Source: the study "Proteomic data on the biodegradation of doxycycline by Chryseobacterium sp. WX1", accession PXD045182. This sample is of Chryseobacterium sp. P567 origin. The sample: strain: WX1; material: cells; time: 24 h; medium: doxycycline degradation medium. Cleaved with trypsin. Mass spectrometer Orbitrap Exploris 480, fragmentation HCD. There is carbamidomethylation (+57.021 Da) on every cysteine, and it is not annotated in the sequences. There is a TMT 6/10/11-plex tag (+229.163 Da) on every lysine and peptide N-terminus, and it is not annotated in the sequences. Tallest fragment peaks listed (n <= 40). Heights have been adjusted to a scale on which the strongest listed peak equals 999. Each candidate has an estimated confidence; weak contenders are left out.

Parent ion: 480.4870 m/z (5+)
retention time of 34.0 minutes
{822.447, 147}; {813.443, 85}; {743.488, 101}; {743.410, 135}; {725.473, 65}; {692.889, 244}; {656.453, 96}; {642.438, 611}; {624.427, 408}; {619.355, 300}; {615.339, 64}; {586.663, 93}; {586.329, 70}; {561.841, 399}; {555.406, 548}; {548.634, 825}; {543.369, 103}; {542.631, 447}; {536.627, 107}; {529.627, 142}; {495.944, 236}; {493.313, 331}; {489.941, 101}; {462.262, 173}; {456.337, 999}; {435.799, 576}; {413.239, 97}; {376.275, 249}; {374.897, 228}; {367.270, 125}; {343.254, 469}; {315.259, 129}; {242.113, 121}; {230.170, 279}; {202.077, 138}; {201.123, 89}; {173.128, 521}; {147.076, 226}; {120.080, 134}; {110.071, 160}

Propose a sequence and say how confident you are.
ILVSIGTTFDHDHKK
Estimated confidence: almost certain

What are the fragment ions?
imm. H (110.071) | imm. F (120.080) | int(SI-CO) (173.128) | int(SI) (201.123) | cleaved tag (230.170) | a_1 (315.259) | b_1 (343.254) | y_2^2+ (367.270) | y_5^3+ (374.897) | y_1 (376.275) | y_6^3+ (413.239) | y_3^2+ (435.799) | b_2 (456.337) | y_7^3+ (462.262) | y_4^2+ (493.313) | y_8^3+ (495.944) | y_9^3+ (529.627) | y_10^3+ (548.634) | b_3 (555.406) | y_5^2+ (561.841) | y_11^3+ (586.329) | y_11^3+ isotope (586.663) | y_12^3+ (615.339) | y_6^2+ (619.355) | b_4-H2O (624.427) | b_4 (642.438) | y_7^2+ (692.889) | y_8^2+ (743.410) | y_10-H2O^2+ (813.443) | y_10^2+ (822.447)

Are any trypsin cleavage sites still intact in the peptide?
Missed after K14; count 1.